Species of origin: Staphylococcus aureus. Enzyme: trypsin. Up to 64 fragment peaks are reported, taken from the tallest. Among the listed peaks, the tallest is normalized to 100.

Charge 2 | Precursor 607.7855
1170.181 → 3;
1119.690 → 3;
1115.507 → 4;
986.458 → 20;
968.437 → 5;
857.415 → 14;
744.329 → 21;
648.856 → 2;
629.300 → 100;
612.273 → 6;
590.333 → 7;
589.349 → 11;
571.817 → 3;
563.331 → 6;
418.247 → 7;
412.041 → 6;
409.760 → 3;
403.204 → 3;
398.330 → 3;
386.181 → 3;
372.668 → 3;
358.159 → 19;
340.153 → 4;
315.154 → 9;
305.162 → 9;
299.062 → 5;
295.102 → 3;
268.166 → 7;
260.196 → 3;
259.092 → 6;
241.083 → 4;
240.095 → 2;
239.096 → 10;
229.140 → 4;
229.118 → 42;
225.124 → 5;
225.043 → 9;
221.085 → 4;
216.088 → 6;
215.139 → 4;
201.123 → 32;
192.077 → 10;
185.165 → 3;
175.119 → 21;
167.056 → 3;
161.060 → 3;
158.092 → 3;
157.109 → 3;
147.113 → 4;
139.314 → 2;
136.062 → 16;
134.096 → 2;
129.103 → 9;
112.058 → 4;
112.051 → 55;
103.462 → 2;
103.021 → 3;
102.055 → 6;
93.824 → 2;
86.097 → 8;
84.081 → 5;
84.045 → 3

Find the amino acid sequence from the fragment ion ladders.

For the precursor at m/z 607.7855 in charge state 2+, the neutral mass is 1213.556 Da.

Take water plus a proton (19.018) as the start and read the y series from the C-terminus:
y1 175.119: +156.101 = R
y3 403.204: +228.085 = possibly M + P, or N + N
y5 629.300: +226.096 = possibly E + P
y6 744.329: +115.029 = D
y7 857.415: +113.086 = L/I
y8 986.458: +129.043 = E
y9 1115.507: +129.049 = E
Step from the last y ion to MH+: 99.06 = V

From the N-terminus, the b series, with one proton (1.007) as its origin:
b2 229.118: +228.111 = possibly D + L/I, or E + V, or M + P
b3 358.159: +129.041 = E

The steps fix VEELD<gap 226.096><gap 228.085>R, where a mass stands for residues that they leave open. Each L may be isoleucine.

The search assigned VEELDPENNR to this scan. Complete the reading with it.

- PE: calculated 226.095, observed 226.096
- NN: calculated 228.086, observed 228.085
Calculated mass 1213.557 Da; observed 1213.556 Da.

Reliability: 99%
Annotation: 84.045 [E-H2O immonium], 86.097 [L/I immonium], 102.055 [E immonium], 157.109 [y(1)-H2O], 158.092 [y(1)-NH3], 175.119 [y(1)], 201.123 [a(2)], 229.118 [b(2)], 241.083 [internal EE-H2O], 259.092 [internal EE], 315.154 [y(5)^2+], 340.153 [b(3)-H2O], 358.159 [b(3)], 372.668 [y(6)^2+], 386.181 [y(3)-NH3], 403.204 [y(3)], 612.273 [y(5)-NH3], 629.300 [y(5)], 744.329 [y(6)], 857.415 [y(7)], 968.437 [y(8)-H2O], 986.458 [y(8)], 1115.507 [y(9)]